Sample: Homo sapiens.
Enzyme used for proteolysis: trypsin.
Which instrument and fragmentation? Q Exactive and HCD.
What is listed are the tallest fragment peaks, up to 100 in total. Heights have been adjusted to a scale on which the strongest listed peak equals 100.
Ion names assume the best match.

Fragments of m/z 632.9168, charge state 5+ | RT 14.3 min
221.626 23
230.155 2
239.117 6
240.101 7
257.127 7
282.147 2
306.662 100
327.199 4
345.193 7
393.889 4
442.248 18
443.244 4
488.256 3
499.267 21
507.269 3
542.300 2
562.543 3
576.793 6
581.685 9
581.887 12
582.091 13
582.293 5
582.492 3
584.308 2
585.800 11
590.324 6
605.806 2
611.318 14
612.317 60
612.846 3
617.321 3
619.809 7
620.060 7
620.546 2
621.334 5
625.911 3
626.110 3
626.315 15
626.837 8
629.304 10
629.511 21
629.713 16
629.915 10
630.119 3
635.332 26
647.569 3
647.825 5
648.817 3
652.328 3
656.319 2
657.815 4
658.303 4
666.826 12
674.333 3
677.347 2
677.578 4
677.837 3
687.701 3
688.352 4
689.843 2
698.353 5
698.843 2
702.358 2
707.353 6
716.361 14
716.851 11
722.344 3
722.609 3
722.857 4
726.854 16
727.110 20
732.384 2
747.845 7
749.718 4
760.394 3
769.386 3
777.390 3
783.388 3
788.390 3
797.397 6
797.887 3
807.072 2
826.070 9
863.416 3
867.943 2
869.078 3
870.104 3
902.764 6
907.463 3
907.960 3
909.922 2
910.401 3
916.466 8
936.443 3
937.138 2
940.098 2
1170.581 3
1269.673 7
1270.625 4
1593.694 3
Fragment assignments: 327.199 = y5^2+ | 590.324 = y10^2+ | 393.889 = y10^3+ | 647.825 = y11^2+ | 488.256 = y13^3+ | 760.394 = y14^2+ | 507.269 = y14^3+ | 867.943 = y16^2+ | 916.466 = y17^2+ | 611.318 = y17^3+ | 687.701 = y19^3+ | 749.718 = y21^3+ | 807.072 = y23^3+ | 826.070 = y24^3+ | 902.764 = y26^3+ | 936.443 = y27^3+ | 581.685 = y28^5+ | 257.127 = b2 | 869.078 = b26^3+ | 907.463 = y17-H2O^2+ | 907.960 = y17-NH3^2+ | 239.117 = b2-H2O | 240.101 = b2-NH3 | 629.304 = p-H2O^5+ | 629.511 = p-NH3^5+ | 581.887 = y28^5+ isotope | 582.091 = y28^5+ 2nd isotope | 582.293 = y28^5+ 3rd isotope | 629.713 = p-NH3^5+ isotope | 629.915 = p-NH3^5+ 2nd isotope | 630.119 = p-NH3^5+ 3rd isotope
Candidate sequences:
  QQPTTEGGDGETKPSQGPADGSRPEPQRPR | almost certain, 99%
Chemical formula: C128H206N44O50
Error: +17.3 ppm
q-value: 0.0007
Taxon: Homo sapiens
Measured neutral mass: 3159.548 Da